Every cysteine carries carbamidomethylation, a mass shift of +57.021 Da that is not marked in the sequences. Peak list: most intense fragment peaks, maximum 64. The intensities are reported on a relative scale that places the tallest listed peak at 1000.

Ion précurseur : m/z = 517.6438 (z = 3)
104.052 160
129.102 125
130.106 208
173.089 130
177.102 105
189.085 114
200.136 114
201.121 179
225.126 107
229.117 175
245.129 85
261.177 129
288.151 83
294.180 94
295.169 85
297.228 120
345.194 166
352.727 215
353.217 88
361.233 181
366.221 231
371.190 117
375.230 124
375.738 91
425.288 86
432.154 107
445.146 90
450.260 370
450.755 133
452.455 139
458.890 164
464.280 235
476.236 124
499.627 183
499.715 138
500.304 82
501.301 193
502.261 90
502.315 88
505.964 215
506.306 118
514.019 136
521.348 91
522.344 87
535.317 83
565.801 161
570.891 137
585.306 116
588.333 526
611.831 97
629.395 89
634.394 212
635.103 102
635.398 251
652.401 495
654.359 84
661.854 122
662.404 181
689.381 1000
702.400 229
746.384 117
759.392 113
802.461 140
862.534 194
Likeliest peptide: EVVKPVPITSPAVSK
Confidence in the match: good, 90%
Modifications: none | Formula: C71H123N17O21 | Calculated mass: 1549.9079 Da | Precursor error: +1.0 ppm | Matched intensity: 41% | Bonds covered: 6 of 14 | Protein's organism: Homo sapiens | Precursor neutral mass: 1549.910 Da
Peak assignments: 501.301 = y_5; 588.333 = y_6 +S; 689.381 = y_7 +T; 345.194 = y_7^2; 802.461 = y_8 +I; 450.260 = y_9^2 +P; 229.117 = b_2 +EV; 652.401 = b_6; 375.230 = b_7^2 +P; 862.534 = b_8 +I; 129.102 = y_1-H2O; 535.317 = b_5-H2O; 634.394 = b_6-H2O; 366.221 = b_7-H2O^2; 201.121 = a_2; 294.180 = int(PVP)

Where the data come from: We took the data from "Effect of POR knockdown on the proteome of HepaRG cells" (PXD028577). This sample is of Homo sapiens origin. Recorded for this sample: strain: HepaRG; material: differentiated HepaRG cells. Protein cleavage by trypsin. Tandem mass spectra were obtained on 6550 iFunnel Q-TOF LC/MS.